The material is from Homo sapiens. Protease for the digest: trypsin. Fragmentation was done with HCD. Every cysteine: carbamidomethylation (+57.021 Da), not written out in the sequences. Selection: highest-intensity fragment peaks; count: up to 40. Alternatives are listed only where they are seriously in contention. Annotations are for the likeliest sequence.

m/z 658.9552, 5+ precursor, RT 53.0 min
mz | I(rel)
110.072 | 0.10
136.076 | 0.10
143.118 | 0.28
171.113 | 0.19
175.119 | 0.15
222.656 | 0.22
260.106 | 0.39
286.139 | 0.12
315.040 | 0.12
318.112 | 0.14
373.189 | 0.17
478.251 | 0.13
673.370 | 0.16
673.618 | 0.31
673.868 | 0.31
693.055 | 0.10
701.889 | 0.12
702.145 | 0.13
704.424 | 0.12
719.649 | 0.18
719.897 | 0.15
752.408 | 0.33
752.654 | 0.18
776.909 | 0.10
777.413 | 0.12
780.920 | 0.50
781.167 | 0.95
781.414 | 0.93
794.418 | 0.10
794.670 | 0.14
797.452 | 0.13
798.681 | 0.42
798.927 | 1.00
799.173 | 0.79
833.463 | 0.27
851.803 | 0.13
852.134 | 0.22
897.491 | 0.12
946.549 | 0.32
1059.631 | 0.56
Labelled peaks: immonium H at 110.072, immonium Y at 136.076, a2 at 143.118, b2 at 171.113, y1 at 175.119, y3^2+ at 222.656, b3 at 286.139, y16^3+ at 693.055, y19^3+ at 797.452, y20^3+ at 851.803, y20^3+ iso1 at 852.134, y21^3+ at 897.491
Sequence: VADMALHYANKYNIMLVRLNSKWDLRR
Confidence in the match: highly likely, 90%
Mods: none | Theoretical neutral mass: 3289.7329 Da | Mass error: +2.1 ppm | Intensity explained: 17% | Protein: T-complex protein 1 subunit theta (CCT8, P50990) | Position in protein: 297-323 | Measured neutral mass: 3289.740 Da | Order not fixed by the main ion series: V1-A2, M4-L6, A9-K11, Y12-D24, L25-R26